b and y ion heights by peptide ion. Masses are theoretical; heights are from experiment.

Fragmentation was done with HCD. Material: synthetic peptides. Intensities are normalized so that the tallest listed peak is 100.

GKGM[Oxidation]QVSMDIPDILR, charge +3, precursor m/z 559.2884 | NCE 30
{175.119, 5} y1
{186.124, 3} b2
{288.203, 2} y2
{307.187, 28} y5²⁺
{363.729, 1} y6²⁺
{390.181, 1} b4
{401.287, 13} y3
{418.194, 1} b8²⁺
{475.707, 6} b9²⁺
{516.314, 10} y4
{518.239, 5} b5
{613.367, 100} y5
{617.308, 4} b6
{704.340, 3} b7
{726.451, 4} y6
{835.380, 3} b8
{841.478, 6} y7
{950.407, 27} b9
{972.518, 2} y8
{1059.550, 1} y9
{1063.491, 3} b10

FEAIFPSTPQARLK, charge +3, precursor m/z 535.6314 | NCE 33
{147.113, 2} y1
{244.171, 1} y4²⁺
{260.197, 1} y2
{277.118, 63} b2
{348.155, 34} b3
{356.727, 29} y6²⁺
{407.251, 8} y7²⁺
{416.298, 2} y3
{450.767, 4} y8²⁺
{461.239, 7} b4
{487.335, 7} y4
{499.293, 100} y9²⁺
{572.827, 60} y10²⁺
{608.308, 5} b5
{615.394, 8} y5
{629.369, 3} y11²⁺
{664.888, 15} y12²⁺
{705.361, 1} b6
{712.446, 75} y6
{729.409, 4} y13²⁺
{792.393, 1} b7
{813.494, 10} y7
{900.526, 20} y8
{997.579, 56} y9
{1144.647, 7} y10
{1257.731, 1} y11

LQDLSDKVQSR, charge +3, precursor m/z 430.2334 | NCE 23
{175.119, 2} y1
{242.150, 16} b2
{245.143, 1} y4²⁺
{262.151, 2} y2
{309.190, 1} y5²⁺
{357.177, 4} b3
{366.704, 1} y6²⁺
{390.210, 4} y3
{410.220, 9} y7²⁺
{466.762, 12} y8²⁺
{470.261, 1} b4
{489.278, 3} y4
{524.275, 100} y9²⁺
{588.304, 31} y10²⁺
{819.432, 1} y7

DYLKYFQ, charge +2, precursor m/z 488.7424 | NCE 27
{147.076, 33} y1
{279.098, 41} b2
{294.145, 12} y2
{349.697, 2} y5²⁺
{392.182, 6} b3
{415.708, 1} b6²⁺
{431.229, 4} y6²⁺
{457.208, 9} y3
{520.277, 3} b4
{585.303, 37} y4
{683.340, 9} b5
{698.387, 100} y5
{830.408, 11} b6
{861.451, 1} y6

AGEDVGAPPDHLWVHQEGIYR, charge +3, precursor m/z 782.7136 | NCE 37
{129.066, 28} b2
{175.119, 24} y1
{258.108, 29} b3
{338.182, 8} y2
{373.135, 53} b4
{451.266, 2} y3
{451.728, 11} y7²⁺
{472.204, 2} b5
{508.288, 32} y4
{529.225, 2} b6
{594.301, 3} y9²⁺
{600.262, 4} b7
{637.330, 16} y5
{650.844, 3} y10²⁺
{719.373, 22} y11²⁺
{765.389, 29} y6
{776.886, 4} y12²⁺
{825.413, 24} y13²⁺
{873.939, 100} y14²⁺
{902.448, 59} y7
{909.458, 2} y15²⁺
{937.968, 7} y16²⁺
{1001.516, 40} y8
{1187.596, 67} y9
{1300.680, 27} y10
{1437.739, 18} y11
{1552.766, 7} y12
{1649.818, 13} y13

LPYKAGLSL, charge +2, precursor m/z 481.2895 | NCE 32
{132.102, 16} y1
{211.144, 7} b2
{219.134, 23} y2
{315.684, 2} b6²⁺
{374.207, 1} b3
{415.742, 7} b8²⁺
{424.747, 100} y8²⁺
{502.302, 1} b4
{573.340, 1} b5
{588.372, 22} y6
{630.361, 20} b6
{743.445, 5} b7
{751.435, 42} y7
{830.477, 6} b8
{848.488, 31} y8

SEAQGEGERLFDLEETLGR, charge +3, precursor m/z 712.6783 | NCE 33
{175.119, 34} y1
{217.082, 69} b2
{232.140, 6} y2
{288.119, 9} b3
{416.178, 4} b4
{446.272, 13} y4
{575.315, 20} y5
{674.865, 7} y11²⁺
{704.357, 17} y6
{767.897, 34} y13²⁺
{817.441, 25} y7
{832.418, 13} y14²⁺
{860.929, 100} y15²⁺
{924.958, 49} y16²⁺
{932.468, 15} y8
{960.477, 79} y17²⁺
{1079.537, 6} y9

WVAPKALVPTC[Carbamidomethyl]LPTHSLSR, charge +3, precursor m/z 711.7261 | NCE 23
{175.119, 2} y1
{286.155, 30} b2
{300.167, 2} y5²⁺
{357.192, 21} b3
{399.217, 52} y7²⁺
{455.759, 5} y8²⁺
{462.267, 4} y4
{535.774, 11} y9²⁺
{599.326, 3} y5
{612.334, 18} b11²⁺
{634.824, 57} y11²⁺
{668.876, 12} b12²⁺
{684.359, 14} y12²⁺
{700.374, 15} y6
{766.461, 3} b7
{776.419, 11} y14²⁺
{797.426, 100} y7
{865.529, 31} b8
{888.993, 63} y16²⁺
{910.510, 10} y8
{924.512, 40} y17²⁺
{1070.541, 4} y9
{1223.661, 4} b11
{1268.642, 14} y11
{1336.745, 13} b12

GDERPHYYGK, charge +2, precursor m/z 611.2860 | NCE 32
{147.113, 13} y1
{204.134, 41} y2
{346.659, 11} b6²⁺
{367.198, 32} y3
{428.191, 24} b7²⁺
{458.199, 13} b4
{460.741, 9} y7²⁺
{509.723, 10} b8²⁺
{525.262, 100} y8²⁺
{530.261, 14} y4
{538.233, 10} b9²⁺
{582.775, 2} y9²⁺
{667.320, 3} y5
{692.311, 28} b6
{764.373, 11} y6
{855.374, 23} b7
{1018.438, 18} b8
{1075.459, 9} b9